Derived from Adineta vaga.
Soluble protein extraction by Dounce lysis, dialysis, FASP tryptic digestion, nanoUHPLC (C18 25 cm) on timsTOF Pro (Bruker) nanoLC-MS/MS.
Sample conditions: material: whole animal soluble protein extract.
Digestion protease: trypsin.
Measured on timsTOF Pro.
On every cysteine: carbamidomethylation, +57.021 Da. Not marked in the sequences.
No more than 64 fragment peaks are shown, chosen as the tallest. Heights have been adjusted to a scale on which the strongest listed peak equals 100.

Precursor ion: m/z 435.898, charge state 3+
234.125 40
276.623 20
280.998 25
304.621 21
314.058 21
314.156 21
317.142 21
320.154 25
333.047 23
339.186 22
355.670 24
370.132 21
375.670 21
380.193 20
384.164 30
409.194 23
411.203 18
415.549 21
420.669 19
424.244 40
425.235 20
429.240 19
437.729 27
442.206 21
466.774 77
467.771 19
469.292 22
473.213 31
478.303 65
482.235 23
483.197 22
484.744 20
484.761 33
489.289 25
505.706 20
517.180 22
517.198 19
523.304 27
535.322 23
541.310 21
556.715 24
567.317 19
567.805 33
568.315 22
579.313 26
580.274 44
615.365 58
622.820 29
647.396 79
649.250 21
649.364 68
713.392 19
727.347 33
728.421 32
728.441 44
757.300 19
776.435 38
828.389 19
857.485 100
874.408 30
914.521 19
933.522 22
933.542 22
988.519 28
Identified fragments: 478.303 y4 | 615.365 y5 | 728.441 y6 | 857.485 y7 | 429.240 y7²⁺ | 828.389 b7 | 484.761 y8-H2O²⁺
Putative peptide: ATFEELHAFIK (strong, 85%)
Modifications: none
Formula: C62H92N14O17
Observed mass: 1304.672 Da
Residues the ladder does not order: A1-E4, A8-K11